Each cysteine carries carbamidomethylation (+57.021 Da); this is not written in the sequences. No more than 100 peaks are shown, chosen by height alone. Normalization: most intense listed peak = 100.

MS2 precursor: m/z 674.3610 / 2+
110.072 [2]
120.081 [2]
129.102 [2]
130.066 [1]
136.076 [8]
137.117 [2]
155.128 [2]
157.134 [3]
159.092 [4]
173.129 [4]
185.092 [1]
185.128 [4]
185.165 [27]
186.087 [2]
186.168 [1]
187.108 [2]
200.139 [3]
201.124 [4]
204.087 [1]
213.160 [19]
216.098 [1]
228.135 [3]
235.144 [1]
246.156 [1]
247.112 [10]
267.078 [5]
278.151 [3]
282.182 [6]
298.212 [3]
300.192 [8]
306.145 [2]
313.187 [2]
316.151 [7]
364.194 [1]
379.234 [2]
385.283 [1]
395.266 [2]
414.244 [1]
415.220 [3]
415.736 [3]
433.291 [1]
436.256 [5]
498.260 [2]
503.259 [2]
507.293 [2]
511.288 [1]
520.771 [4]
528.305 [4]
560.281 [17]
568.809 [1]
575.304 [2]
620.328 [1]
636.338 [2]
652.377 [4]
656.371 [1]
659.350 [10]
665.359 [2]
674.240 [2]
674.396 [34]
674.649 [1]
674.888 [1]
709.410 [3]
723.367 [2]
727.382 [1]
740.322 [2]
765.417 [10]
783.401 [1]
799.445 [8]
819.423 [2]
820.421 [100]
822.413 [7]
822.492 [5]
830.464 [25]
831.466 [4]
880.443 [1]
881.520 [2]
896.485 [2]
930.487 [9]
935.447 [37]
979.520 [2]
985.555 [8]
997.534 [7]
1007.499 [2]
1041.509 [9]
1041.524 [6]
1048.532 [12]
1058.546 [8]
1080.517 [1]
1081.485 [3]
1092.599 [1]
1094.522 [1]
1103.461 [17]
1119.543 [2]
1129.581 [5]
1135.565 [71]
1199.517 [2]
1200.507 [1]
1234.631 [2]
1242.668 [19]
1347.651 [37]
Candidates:
1) IVSLDPSEAGPPR(+10) | 99%
PTMs: a heavy SILAC label on R13; Molecular formula: C52[13C]6H96N12[15N]4O20; Theoretical neutral mass: 1346.7069 Da; Precursor mass error: +0.4 ppm; Matched intensity: 47%; Bond coverage: 12 of 12; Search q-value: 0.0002; Protein's organism: Homo sapiens; Observed mass: 1346.707 Da
Fragment annotation: 820.421 = y8, 1135.565 = y11, 935.447 = y9, 185.165 = a2, 213.160 = b2, 1048.532 = y10, 300.192 = b3, 316.151 = internal SLD, 282.182 = y2, 436.256 = y4, 528.305 = b5, 185.128 = y1, 201.124 = internal SL, 173.129 = internal SL-CO, 415.220 = internal VSLD, 507.293 = y5, 395.266 = b4-H2O, 723.367 = y7, 1234.631 = y12, 665.359 = precursor-H2O^2, 379.234 = y3, 636.338 = y6, 187.108 = internal VS, 186.168 = a2 13C, 185.092 = internal PS

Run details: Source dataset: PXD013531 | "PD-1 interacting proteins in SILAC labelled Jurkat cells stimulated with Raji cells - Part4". The material is from Homo sapiens. Sample details: strain: Jurkat T cells with heavy-labelled Raji B cells; material: PD-1-OST affinity-purified complexes from cell lysate; extract: Strep-Tactin affinity purification. Enzymatic digestion was performed using trypsin. The data come from Orbitrap Fusion Lumos. Fragment peaks have been charge-reduced to 1+ wherever their charge could be determined.